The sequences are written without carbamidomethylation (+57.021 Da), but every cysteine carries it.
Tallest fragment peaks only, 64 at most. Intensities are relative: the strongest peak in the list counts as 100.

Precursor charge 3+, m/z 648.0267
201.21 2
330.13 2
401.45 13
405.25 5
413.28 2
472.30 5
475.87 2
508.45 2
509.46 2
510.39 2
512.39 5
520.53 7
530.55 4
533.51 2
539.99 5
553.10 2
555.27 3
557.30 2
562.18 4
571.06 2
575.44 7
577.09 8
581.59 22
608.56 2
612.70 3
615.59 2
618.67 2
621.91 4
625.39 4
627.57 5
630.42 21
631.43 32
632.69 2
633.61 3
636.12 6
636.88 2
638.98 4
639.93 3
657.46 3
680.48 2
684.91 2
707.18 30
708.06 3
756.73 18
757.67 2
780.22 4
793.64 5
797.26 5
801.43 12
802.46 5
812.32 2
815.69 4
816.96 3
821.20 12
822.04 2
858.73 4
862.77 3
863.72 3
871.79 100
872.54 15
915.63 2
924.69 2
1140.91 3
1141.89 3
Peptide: TVTEVLFLNMHGKPLSR (confident)
Modified residues: none | Formula: C87H144N24O24S | Theoretical neutral mass: 1941.0506 Da | Cleavages seen: 9 of 16 | Observed mass: 1941.058 Da
Marked peaks: y4 (472.30), y6 (657.46), y9++ (520.53), y10++ (577.09), y12++ (707.18), y13++ (756.73), y14++ (821.20), y15++ (871.79), y15+++ (581.59), b2 (201.21), b9++ (509.46), b6-H2O (625.39)

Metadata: This one is from Staphylococcus aureus subsp. aureus str. Newman. Experimental condition: strain: Newman; material: cells; medium: chemically defined medium without methionine; treatment: methionine addition after methionine deprivation; dose: 10 mM methionine; time: 240 min after methionine addition; method: Orbitrap Elite, label-free. Protease: trypsin. The experiment used CID for fragmentation. MS2 resolution: low (0.5 m/z tolerance).